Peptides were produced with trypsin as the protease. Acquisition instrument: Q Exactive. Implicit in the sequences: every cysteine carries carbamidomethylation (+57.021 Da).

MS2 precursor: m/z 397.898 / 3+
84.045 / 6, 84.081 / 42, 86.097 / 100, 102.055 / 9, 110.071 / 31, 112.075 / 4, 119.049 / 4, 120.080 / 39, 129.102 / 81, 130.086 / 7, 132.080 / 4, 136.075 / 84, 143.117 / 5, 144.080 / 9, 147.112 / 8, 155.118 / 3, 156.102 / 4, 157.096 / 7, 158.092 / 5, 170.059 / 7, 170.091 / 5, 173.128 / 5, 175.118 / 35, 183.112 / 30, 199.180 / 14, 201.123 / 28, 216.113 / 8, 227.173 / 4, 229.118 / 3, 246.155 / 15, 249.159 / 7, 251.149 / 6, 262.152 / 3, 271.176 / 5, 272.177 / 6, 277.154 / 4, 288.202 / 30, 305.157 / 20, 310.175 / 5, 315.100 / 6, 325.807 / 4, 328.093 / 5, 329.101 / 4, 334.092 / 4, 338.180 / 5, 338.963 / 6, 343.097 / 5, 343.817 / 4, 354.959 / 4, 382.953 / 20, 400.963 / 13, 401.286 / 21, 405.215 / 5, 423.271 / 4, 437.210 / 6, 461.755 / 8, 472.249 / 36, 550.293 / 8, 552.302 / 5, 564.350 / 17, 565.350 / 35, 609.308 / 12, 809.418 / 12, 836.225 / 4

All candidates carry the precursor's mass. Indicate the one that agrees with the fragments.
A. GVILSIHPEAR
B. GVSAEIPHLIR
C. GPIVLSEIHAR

A
Matched b and y ion counts: 9 for A, 4 for B and 2 for C.

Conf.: 0.99
Peak assignments:
- immonium L/I, 86.10
- a2, 129.10
- y4, 472.25
- y1, 175.12
- immonium H, 110.07
- y5++, 305.16
- y2, 246.16
- y5, 609.31
- y7, 809.42
- immonium E, 102.06
- y8++, 461.76
- b2, 157.10
- immonium E-H2O, 84.05
- y7++, 405.22
- y1-NH3, 158.09
- internal SIH, 338.18